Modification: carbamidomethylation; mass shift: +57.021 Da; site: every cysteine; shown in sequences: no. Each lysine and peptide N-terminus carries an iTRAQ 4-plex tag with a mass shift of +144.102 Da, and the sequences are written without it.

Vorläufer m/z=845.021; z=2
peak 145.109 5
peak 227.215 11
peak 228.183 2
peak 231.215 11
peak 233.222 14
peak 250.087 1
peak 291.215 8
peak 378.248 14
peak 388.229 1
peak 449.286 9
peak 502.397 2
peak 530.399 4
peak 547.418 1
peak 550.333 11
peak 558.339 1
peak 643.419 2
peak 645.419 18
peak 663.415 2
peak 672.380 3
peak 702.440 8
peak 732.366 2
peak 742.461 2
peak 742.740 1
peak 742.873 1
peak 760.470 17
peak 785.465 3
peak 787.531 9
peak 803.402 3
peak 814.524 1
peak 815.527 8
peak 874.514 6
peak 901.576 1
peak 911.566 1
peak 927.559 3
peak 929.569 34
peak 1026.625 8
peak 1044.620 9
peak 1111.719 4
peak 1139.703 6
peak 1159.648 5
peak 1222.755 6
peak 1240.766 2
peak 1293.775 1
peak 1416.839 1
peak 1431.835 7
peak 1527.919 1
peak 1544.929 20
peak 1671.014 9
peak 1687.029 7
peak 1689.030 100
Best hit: LKDGINPLTASK, probability 99%
Elemental formula: C67[13C]9H133N18[15N]3O21
Backbone bonds with an ion: 11 of 11
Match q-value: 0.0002
Observed mass: 1688.027 Da
Order taken from the database: none
Ion assignments: parent = 1689.030; b6 = 929.569; b3 = 645.419; y6 = 760.470; y2 = 378.248; y4 = 550.333; y3 = 449.286; a5 = 787.531; y9 = 1044.620; b7 = 1026.625; y1 = 291.215; b5 = 815.527; b4 = 702.440; y11 = 1431.835; y7 = 874.514; b8 = 1139.703; intact tag = 145.109; y10 = 1159.648; a8 = 1111.719; y6-H2O = 742.461; y5 = 663.415; a2 = 502.397; int. KD = 388.229; b10-H2O = 1293.775; b6-H2O = 911.566; a6 = 901.576; int. KDGI = 558.339

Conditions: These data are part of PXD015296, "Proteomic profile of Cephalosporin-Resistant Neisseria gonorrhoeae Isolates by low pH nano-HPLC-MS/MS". The sample material stems from Neisseria gonorrhoeae. Cells grown 20 h on GC agar, lysed in urea/SDS with sonication, reduced, alkylated, acetone-precipitated, trypsin-digested, iTRAQ 4plex labelled and pooled; high-pH RP fractionation into 12 fractions; nano-LC C18 on Q Exactive. Experimental condition: material: cells; medium: GC agar; time: 20 h growth; extract: whole-cell lysate, tryptic peptides; itraq channels: reference strain ATCC 49226 (114) and three cephalosporin-resistant clinical isolates (115, 116, 117). Digestion enzyme: trypsin. Analysis was carried out on Q Exactive.